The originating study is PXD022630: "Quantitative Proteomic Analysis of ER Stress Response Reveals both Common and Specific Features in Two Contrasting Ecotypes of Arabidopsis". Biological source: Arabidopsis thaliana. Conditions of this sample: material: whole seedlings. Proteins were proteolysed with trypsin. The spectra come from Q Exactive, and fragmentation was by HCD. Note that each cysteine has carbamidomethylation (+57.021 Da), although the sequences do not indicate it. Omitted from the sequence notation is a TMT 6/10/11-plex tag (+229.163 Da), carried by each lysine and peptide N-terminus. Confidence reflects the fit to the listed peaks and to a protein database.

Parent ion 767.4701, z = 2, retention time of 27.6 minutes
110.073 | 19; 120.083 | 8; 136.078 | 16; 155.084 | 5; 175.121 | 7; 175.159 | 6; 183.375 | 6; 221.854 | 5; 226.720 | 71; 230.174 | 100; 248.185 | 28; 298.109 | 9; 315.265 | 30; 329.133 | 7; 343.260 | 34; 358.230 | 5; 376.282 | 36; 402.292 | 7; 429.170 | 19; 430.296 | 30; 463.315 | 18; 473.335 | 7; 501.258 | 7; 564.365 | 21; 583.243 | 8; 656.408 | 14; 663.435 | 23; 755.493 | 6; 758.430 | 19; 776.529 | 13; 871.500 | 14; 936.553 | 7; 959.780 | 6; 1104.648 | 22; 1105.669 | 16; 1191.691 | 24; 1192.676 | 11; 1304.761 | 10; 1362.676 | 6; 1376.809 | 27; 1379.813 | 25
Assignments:
376.282 → y1 +K
463.315 → y2 +S
564.365 → y3 +T
663.435 → y4 +V
776.529 → y5 +I
936.553 → y6 +C
1104.648 → y8 +PA
1191.691 → y9 +S
343.260 → b1 +I
430.296 → b2 +S
758.430 → b5 +PAC
871.500 → b6 +I
315.265 → a1
402.292 → a2
329.133 → int PAC
230.174 → whole tag
1105.669 → y8 M+1
1192.676 → y9 M+1
Proposed sequence: ISPACIVTSK
Confidence in the match: 0.99
Could also be: nothing close
Theoretical neutral mass: 1532.9002 Da
Bond coverage: 8 of 9
Residues whose order the peaks leave open: P3-A4